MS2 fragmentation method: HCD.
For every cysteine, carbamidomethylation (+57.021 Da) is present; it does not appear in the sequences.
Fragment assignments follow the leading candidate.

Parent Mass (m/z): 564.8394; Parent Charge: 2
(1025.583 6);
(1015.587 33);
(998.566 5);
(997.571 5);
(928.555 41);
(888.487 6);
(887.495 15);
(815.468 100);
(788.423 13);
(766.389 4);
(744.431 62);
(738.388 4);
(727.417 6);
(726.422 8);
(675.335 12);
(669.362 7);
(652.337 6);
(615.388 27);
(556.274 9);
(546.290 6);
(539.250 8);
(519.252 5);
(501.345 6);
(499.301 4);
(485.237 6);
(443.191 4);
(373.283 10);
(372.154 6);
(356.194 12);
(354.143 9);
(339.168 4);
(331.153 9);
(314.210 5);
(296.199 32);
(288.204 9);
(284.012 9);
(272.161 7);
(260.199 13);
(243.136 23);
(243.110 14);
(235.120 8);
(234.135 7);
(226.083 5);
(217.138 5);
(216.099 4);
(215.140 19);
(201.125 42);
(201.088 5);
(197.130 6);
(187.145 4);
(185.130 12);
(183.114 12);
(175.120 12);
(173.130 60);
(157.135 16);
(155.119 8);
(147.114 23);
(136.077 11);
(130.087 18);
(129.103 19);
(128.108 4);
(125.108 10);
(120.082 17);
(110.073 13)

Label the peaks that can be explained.
* 129.103 = y1-H2O+
* 130.087 = y1-NH3+
* 147.114 = y1+
* 157.135 = LA-CO internal
* 173.130 = a2+
* 183.114 = b2-H2O+
* 185.130 = LA internal
* 201.088 = AE internal
* 201.125 = b2+
* 243.110 = NQ internal
* 260.199 = y2+
* 272.161 = SLA internal
* 296.199 = b3-H2O+
* 314.210 = b3+
* 354.143 = ENQ-H2O internal
* 356.194 = NQL internal
* 372.154 = ENQ internal
* 373.283 = y3+
* 443.191 = AENQ internal
* 485.237 = ENQL internal
* 501.345 = y4+
* 615.388 = y5+
* 726.422 = y6-H2O+
* 738.388 = b7-H2O+
* 744.431 = y6+
* 815.468 = y7+
* 928.555 = y8+
* 997.571 = y9-H2O+
* 998.566 = y9-NH3+
* 1015.587 = y9+

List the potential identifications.
LSLAENQLLK
Chance of being right: 0.99

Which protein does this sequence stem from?
Mimecan (OGN, P20774), residues 172 to 181.